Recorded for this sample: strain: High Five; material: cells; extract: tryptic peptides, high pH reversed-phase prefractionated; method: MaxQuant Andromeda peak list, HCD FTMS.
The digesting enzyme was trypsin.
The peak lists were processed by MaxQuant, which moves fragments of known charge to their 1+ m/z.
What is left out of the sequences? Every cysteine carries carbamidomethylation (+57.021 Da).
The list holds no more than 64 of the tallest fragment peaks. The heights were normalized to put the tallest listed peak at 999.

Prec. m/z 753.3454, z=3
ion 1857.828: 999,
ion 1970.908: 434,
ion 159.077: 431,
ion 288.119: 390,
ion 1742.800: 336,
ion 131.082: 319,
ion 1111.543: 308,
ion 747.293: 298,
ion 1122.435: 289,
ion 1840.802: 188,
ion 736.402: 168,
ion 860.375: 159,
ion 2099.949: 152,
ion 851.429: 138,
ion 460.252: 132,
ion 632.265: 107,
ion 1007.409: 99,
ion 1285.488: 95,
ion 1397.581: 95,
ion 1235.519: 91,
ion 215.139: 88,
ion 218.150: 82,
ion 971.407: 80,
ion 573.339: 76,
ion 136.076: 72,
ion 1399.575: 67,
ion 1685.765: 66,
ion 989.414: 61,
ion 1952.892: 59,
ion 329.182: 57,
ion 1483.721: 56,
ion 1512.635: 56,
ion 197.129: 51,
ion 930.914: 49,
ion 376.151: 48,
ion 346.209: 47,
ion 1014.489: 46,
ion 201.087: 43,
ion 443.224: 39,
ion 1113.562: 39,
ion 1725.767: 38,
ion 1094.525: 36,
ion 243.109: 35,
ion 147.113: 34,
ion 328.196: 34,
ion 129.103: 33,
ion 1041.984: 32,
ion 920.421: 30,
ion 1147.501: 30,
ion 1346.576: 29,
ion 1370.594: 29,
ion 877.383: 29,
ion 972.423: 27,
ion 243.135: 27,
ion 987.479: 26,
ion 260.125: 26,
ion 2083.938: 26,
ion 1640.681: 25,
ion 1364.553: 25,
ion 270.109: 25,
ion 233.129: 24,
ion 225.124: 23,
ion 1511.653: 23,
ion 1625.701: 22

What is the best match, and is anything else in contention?
SAELN[Deamidated]GSDRTDPYDYLNQAK
Est. probability: 0.98

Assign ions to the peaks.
{"y1": 147.113, "y2": 218.150, "y3": 346.209, "y4": 460.252, "y5": 573.339, "y6": 736.402, "y7": 851.429, "y8": 1014.489, "y9": 1111.543, "y12": 1483.721, "y14": 1685.765, "y15": 1742.800, "y16": 1857.828, "y17": 1970.908, "y18": 2099.949, "b2": 159.077, "b3": 288.119, "y1-H2O": 129.103, "y3-H2O": 328.196, "y3-NH3": 329.182, "y4-NH3": 443.224, "y9-NH3": 1094.525, "y15-NH3": 1725.767, "y16-NH3": 1840.802, "y17-H2O": 1952.892, "b3-H2O": 270.109, "a2": 131.082, "a3": 260.125, "int AE": 201.087, "int EL-CO": 215.139, "int EL-H2O": 225.124, "int NQ": 243.109, "int EL": 243.135, "int DPY": 376.151, "immonium Y": 136.076}